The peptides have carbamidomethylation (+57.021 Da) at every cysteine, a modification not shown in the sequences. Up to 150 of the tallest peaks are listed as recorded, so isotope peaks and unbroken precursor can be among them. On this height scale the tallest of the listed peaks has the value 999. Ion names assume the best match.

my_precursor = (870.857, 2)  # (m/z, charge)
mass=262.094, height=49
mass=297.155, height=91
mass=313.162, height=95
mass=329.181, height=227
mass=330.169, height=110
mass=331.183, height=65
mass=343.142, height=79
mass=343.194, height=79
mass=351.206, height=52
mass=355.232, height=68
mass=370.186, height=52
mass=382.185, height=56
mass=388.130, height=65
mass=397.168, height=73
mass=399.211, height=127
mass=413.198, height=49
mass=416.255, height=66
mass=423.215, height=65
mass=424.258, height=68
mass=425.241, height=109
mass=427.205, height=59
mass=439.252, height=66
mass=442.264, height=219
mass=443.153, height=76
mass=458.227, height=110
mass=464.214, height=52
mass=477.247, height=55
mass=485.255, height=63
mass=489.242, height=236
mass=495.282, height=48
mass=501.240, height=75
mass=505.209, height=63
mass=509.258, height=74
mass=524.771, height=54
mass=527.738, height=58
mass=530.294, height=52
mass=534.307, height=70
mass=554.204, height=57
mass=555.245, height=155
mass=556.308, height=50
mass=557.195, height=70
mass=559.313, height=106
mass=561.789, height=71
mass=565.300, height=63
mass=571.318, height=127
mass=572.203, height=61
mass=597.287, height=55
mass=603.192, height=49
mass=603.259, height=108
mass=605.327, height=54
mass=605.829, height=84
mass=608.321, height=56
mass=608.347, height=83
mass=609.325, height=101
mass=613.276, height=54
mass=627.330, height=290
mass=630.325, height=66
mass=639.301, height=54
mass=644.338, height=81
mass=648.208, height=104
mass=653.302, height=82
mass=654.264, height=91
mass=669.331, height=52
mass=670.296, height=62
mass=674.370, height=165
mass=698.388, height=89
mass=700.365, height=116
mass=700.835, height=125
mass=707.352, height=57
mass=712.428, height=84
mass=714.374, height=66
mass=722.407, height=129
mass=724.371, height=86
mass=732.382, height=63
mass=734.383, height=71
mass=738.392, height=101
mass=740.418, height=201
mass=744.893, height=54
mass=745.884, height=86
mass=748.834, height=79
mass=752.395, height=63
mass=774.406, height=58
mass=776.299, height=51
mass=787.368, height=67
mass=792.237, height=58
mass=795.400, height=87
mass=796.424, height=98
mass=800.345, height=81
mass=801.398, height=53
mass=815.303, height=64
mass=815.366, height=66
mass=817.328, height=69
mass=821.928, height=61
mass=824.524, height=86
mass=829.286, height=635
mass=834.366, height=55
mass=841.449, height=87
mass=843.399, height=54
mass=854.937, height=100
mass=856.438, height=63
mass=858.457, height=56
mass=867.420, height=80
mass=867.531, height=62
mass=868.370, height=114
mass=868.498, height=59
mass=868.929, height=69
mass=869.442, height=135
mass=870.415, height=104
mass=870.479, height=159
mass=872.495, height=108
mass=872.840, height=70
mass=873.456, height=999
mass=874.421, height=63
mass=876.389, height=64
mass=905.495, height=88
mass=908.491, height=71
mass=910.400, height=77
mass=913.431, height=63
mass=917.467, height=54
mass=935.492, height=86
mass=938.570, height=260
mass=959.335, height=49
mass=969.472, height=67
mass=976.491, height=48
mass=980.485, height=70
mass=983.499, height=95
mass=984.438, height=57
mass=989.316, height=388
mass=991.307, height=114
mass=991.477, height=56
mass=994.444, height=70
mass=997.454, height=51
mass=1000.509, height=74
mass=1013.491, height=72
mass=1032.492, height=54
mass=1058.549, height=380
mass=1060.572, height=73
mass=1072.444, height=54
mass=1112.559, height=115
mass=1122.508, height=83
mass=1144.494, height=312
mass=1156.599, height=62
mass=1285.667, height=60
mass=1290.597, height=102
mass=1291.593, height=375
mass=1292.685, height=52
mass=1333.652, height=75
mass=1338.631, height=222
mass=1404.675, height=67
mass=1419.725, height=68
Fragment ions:
y3	443.153
y4	603.192
y6	829.286
y7	989.316
b3	329.181
b4	442.264
b6	752.395
b4-H2O	424.258
b4-NH3	425.241
b5-H2O	571.318
b6-H2O	734.383
b8-H2O	991.477
Sequence: SIQIFYCPECTCY 0.85
Elemental formula: C76H109N17O24S3
Share of listed intensity explained: 14%
Backbone bonds with an ion: 6 of 12

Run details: Sample species: Arabidopsis thaliana. Conditions of this sample: extract: IgG bead affinity purification, in-gel tryptic digest. Protein digestion was performed with trypsin. The mass spectrometer used for acquisition was maXis.